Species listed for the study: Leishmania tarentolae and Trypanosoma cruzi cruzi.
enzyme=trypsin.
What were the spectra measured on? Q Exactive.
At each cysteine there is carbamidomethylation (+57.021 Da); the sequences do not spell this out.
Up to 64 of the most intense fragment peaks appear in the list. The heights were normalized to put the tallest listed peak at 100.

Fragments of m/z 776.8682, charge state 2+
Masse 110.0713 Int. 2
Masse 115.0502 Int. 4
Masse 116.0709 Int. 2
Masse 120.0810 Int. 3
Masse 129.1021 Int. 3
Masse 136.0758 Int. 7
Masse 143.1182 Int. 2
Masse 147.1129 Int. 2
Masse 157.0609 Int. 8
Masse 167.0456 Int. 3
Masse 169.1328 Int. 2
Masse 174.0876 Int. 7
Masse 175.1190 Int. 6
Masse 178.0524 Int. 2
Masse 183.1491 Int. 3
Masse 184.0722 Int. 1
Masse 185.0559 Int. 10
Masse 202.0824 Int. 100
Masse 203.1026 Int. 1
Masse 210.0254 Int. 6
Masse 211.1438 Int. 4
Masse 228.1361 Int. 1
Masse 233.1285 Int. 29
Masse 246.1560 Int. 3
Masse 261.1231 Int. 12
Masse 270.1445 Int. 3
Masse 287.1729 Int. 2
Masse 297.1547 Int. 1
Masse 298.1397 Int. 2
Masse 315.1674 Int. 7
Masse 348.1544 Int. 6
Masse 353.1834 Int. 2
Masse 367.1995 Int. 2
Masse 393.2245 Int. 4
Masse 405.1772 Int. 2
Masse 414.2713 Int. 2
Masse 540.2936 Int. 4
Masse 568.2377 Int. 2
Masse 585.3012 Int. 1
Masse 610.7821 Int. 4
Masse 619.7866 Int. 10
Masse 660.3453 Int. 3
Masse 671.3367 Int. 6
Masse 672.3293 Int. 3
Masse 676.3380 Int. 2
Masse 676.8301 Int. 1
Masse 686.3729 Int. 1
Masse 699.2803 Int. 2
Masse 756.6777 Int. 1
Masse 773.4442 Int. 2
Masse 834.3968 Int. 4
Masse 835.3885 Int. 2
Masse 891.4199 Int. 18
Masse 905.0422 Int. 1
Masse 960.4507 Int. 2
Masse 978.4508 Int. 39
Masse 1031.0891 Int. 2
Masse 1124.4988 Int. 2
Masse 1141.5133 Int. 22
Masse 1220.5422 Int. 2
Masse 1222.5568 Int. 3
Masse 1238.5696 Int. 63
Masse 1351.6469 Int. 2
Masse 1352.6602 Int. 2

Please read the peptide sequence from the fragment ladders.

The precursor has m/z 776.8682 and charge 2+, which gives a neutral mass of 1551.722 Da.

y-ion series, C-terminus onward, starting at 19.018 (water plus a proton):
y1 175.1190: +156.1012 = R
y2 246.1560: +71.0370 = A
y3 393.2245: +147.0685 = F
y4 540.2936: +147.0691 = F
y5 671.3367: +131.0431 = M
y6 834.3968: +163.0601 = Y
y7 891.4199: +57.0231 = G
y8 978.4508: +87.0309 = S
y9 1141.5133: +163.0625 = Y
y10 1238.5696: +97.0563 = P
y11 1351.6469: +113.0773 = L/I
Last y ion to MH+: 201.08 = a mass that would fit N + S

b ladder from the N-terminus, baseline proton = 1.007:
b2 202.0824: +201.0751 = a mass that would fit N + S
b3 315.1674: +113.0850 = L/I

From these steps alone: (201.0751 Da)LPYSGYMFFAR. Each L may be isoleucine.

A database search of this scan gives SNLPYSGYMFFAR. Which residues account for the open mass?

- SN: calculated 201.075, observed 201.0751
The whole peptide comes to 1551.718 Da, against 1551.722 measured.

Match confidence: 0.99
Peaks accounted for:
120.0810: Imm-F
136.0758: Imm-Y
174.0876: a2+
175.1190: y1+
183.1491: LP-CO internal
184.0722: b2-H2O+
185.0559: b2-NH3+
202.0824: b2+
211.1438: LP internal
228.1361: NL internal
233.1285: PY-CO internal
246.1560: y2+
261.1231: PY internal
287.1729: a3+
297.1547: b3-H2O+
298.1397: b3-NH3+
315.1674: b3+
348.1544: PYS internal
393.2245: y3+
405.1772: PYSG internal
540.2936: y4+
568.2377: PYSGY internal
610.7821: y10-H2O++
619.7866: y10++
671.3367: y5+
699.2803: PYSGYM internal
834.3968: y6+
891.4199: y7+
978.4508: y8+
1141.5133: y9+
1238.5696: y10+
1351.6469: y11+
1352.6602: y11+ iso1